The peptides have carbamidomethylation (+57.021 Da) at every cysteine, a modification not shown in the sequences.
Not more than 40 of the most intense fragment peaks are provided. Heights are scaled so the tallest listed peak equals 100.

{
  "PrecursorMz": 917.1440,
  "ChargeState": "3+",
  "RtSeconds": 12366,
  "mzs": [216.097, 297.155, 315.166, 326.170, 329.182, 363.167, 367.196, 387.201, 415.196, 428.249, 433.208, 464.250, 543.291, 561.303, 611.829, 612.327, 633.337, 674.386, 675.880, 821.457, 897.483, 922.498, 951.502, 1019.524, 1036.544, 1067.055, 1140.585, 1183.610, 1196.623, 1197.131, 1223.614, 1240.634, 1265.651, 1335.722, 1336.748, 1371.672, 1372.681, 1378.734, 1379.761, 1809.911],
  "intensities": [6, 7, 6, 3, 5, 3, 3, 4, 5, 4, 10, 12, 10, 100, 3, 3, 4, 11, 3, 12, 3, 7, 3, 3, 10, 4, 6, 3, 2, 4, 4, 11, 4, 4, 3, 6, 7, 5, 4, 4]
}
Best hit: VSQLFK[Carbamyl]GHPDLIMGFNTFLPPGYK
Conf.: 55%
Not ruled out: [Carbamyl]-VSQLFKGHPDLIMGFNTFLPPGYK (prob. 45%)
Observed mass: 2748.410 Da
Peaks accounted for, taking the likeliest candidate:
ion	m/z
y3	367.196
y4	464.250
y5	561.303
y6	674.386
y7	821.457
y8	922.498
y9	1036.544
y10	1183.610
y11	1240.634
y12	1371.672
y16	1809.911
b3	315.166
b4	428.249
b11	1265.651
b11²⁺	633.337
b12	1378.734
y6-NH3²⁺	329.182
y11-NH3	1223.614
b3-H2O	297.155
int SQ	216.097
int PDL	326.170
int FNT	363.167
int PPGY	415.196
y12 isotope	1372.681

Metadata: The sample analysed here came from Homo sapiens. Experimental condition: strain: LoVo. Protease: trypsin. Tandem mass spectra were obtained by HCD.